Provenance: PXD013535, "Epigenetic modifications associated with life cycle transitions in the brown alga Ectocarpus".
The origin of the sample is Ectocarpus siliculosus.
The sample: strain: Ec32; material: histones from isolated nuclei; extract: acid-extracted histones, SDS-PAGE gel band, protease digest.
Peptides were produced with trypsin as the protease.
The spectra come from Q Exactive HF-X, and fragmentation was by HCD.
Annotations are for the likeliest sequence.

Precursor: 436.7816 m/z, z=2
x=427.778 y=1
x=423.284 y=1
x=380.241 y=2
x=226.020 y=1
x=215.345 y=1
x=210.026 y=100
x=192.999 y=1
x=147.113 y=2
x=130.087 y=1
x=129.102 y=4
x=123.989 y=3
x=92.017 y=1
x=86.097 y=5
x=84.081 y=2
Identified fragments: 84.081 is immonium K-NH3; 86.097 is immonium L/I; 129.102 is y_1-H2O; 130.087 is y_1-NH3; 147.113 is y_1; 380.241 is y_8^2; 427.778 is parent-H2O^2
Potential peptides:
1. IGTIKAAAK, 90%
Modified residues: none | Monoisotopic mass: 871.5491 Da | Intensity explained: 14% | Bonds covered: 2 of 8 | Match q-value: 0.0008 | Taxon: Ectocarpus siliculosus | Measured neutral mass: 871.549 Da | Residues the ladder does not order: G2-A8